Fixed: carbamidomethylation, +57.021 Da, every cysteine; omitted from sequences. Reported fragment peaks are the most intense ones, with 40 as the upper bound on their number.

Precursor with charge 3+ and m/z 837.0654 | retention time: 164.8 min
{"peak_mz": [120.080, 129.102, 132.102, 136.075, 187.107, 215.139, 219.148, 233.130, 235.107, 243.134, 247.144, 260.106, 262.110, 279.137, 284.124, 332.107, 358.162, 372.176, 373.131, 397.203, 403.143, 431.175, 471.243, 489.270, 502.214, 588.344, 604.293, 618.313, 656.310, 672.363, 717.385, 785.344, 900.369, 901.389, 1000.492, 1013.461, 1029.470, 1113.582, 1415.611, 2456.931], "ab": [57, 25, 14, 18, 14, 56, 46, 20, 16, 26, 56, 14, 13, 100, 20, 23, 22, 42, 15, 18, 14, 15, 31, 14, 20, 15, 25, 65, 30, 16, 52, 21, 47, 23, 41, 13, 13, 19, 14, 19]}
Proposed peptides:
#1 FVIEEVPGELMQEDLATDDVM(ox)L, 0.90
PTMs: oxidation on M21 | Calculated monoisotopic mass: 2508.1652 Da | Cleavages seen: 8 of 21 | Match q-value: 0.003 | Precursor neutral mass: 2508.174 Da | Peptide ends: one end was not made by the enzyme | Order not fixed by the main ion series: F1-V2, I3-E4, P7-E9, M11-V20
Explained peaks: 132.102: y1; 279.137: y2; 247.144: b2; 489.270: b4; 618.313: b5; 717.385: b6; 1000.492: b9; 1113.582: b10; 215.139: y2-64; 219.148: a2; 243.134: int(IE); 260.106: int(MQ); 284.124: int(PGE); 332.107: int(TDD); 358.162: int(EEV); 372.176: int(IEE); 403.143: int(ATDD); 431.175: int(TDDV); 471.243: int(VIEE); 656.310: int(PGELMQ); 120.080: immonium F

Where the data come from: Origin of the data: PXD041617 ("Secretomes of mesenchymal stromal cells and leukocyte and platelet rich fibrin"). The sample was taken from Homo sapiens. Enzymatic digestion was performed using trypsin. The measurements used LTQ Orbitrap Elite as the mass spectrometer and HCD for fragmentation.